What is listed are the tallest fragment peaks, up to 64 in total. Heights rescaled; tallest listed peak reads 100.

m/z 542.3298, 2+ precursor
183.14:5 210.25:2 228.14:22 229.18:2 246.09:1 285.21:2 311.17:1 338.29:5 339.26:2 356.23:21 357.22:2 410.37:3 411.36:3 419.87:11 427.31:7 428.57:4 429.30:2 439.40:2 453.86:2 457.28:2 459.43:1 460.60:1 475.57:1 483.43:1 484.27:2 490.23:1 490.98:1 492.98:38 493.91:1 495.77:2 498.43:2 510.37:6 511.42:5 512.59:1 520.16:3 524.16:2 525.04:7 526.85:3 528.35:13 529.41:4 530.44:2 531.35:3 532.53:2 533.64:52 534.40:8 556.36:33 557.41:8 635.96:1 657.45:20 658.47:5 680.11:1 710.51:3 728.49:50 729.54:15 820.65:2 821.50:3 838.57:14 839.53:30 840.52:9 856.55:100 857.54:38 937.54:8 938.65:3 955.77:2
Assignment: VKQATPGGVVK
P(correct): 0.99
Formula: C48H86N14O14 | Mass error: +0.2 ppm | Intensity explained: 86% | Backbone bonds with an ion: 7 of 10 | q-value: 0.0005 | Protein match: Large ribosomal subunit protein uL14 (rplN, P12875) | Protein positions: 43-53 | Neutral mass: 1082.645 Da | Specificity: one end was not made by the enzyme | Order not fixed by the main ion series: P6-V9
Interpreted peaks:
183.14 5 unknown
210.25 2 unknown
228.14 22 b2
229.18 2 unknown
246.09 1 unknown
285.21 2 unknown
311.17 1 unknown
338.29 5 b3-H2O
339.26 2 unknown
356.23 21 b3
357.22 2 b3 13C
410.37 3 b4-NH3
411.36 3 unknown
419.87 11 b9²⁺ or y9-H2O²⁺
427.31 7 b4
428.57 4 unknown
429.30 2 unknown
439.40 2 unknown
453.86 2 unknown
457.28 2 unknown
459.43 1 unknown
460.60 1 unknown
475.57 1 unknown
483.43 1 unknown
484.27 2 unknown
490.23 1 unknown
490.98 1 unknown
492.98 38 y10²⁺
493.91 1 unknown
495.77 2 unknown
498.43 2 unknown
510.37 6 b5-H2O
511.42 5 unknown
512.59 1 unknown
520.16 3 unknown
524.16 2 unknown
525.04 7 unknown
526.85 3 unknown
528.35 13 b5
529.41 4 b5 13C
530.44 2 unknown
531.35 3 unknown
532.53 2 unknown
533.64 52 parent-H2O²⁺
534.40 8 unknown
556.36 33 y6
557.41 8 y6 13C
635.96 1 unknown
657.45 20 y7
658.47 5 y7 13C
680.11 1 unknown
710.51 3 y8-H2O
728.49 50 y8
729.54 15 y8 13C
820.65 2 unknown
821.50 3 b9-NH3
838.57 14 b9
839.53 30 y9-NH3
840.52 9 y9-NH3 13C
856.55 100 y9
857.54 38 y9 13C
937.54 8 b10
938.65 3 b10 13C
955.77 2 unknown

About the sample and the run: Source organism: Bacillus subtilis subsp. subtilis str. 168. The sample: strain: 168 trp+; material: cells (intracellular proteins); extract: Arg-C digest; method: LTQ Orbitrap Elite, CID. Dissociation method: CID. Fragment masses are of low resolution, good to about 0.5 m/z.